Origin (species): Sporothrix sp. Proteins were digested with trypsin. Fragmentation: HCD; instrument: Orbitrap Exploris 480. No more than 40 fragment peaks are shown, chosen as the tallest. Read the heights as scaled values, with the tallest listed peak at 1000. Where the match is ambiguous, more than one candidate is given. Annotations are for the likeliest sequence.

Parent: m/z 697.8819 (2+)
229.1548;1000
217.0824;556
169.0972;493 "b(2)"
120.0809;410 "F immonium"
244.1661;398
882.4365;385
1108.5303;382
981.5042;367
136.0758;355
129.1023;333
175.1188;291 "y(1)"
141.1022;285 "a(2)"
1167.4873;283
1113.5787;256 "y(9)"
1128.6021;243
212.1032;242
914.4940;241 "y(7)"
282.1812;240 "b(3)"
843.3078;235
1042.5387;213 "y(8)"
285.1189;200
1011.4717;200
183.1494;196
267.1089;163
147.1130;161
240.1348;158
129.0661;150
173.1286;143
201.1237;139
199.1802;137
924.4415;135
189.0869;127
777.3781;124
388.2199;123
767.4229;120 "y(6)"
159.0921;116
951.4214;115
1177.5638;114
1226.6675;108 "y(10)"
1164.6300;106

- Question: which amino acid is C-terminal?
  Arginine [R].

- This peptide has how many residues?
  Residue count: 12.

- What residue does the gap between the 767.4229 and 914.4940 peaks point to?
  The two peaks differ by 147.0711; this matches phenylalanine (F), residue mass 147.0684.

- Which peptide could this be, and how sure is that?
  PALAQFQHVLDR (0.99)

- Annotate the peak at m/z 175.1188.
  m/z: 175.1188 | Ion: y(1) | Description: the last residue (R), charge 1+

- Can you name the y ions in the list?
  y1, y6, y7, y8, y9 and y10.

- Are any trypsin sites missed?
  Missed sites: 0.

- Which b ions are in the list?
  b2 and b3.